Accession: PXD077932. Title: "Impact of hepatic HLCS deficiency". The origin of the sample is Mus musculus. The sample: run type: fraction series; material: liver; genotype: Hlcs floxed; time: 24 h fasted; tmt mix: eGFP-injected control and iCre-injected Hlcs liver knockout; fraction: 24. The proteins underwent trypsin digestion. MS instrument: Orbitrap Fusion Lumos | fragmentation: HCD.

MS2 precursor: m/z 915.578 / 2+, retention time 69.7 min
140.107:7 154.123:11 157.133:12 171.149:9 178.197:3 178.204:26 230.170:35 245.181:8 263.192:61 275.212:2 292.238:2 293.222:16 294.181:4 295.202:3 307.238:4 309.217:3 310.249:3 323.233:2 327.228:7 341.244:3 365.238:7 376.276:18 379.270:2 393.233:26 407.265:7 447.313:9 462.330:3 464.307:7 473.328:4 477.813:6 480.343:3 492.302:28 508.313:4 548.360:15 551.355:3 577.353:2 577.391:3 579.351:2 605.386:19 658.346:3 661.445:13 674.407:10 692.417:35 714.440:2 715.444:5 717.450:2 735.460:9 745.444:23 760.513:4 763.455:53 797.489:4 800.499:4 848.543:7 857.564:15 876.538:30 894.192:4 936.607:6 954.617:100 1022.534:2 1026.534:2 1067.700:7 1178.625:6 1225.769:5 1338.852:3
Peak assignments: y1 (376.276) | y2 (447.313) | y3 (548.360) | y4 (661.445) | y5 (760.513) | y6 (857.564) | y7 (954.617) | y7^2 (477.813) | y8 (1067.700) | y10 (1225.769) | y11 (1338.852) | b1 (393.233) | b2 (492.302) | b3 (605.386) | b4 (692.417) | b5 (763.455) | b6 (876.538) | y7-H2O (936.607) | b4-H2O (674.407) | b5-H2O (745.444) | a1 (365.238) | a2 (464.307) | a3 (577.391) | a5 (735.460) | a6 (848.543) | int. PPV (294.181) | int. IPPV (407.265) | int. PPVLT (508.313) | int. PPVLTA (579.351) | tag ion (230.170)
Interpretation: [TMT6plex]-YVISAIPPVLTAK[TMT6plex]
Conf.: 0.99
Competing matches: none
PTMs: a TMT 6/10/11-plex tag on the N-terminus and a TMT 6/10/11-plex tag on K13; Molecular formula: C82[13C]8H150N16[15N]2O21; Theoretical neutral mass: 1829.1432 Da; Matched intensity: 69%; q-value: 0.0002; From protein: Amine oxidase [flavin-containing] A (Maoa, Q64133); Location: 268-280; Measured neutral mass: 1829.141 Da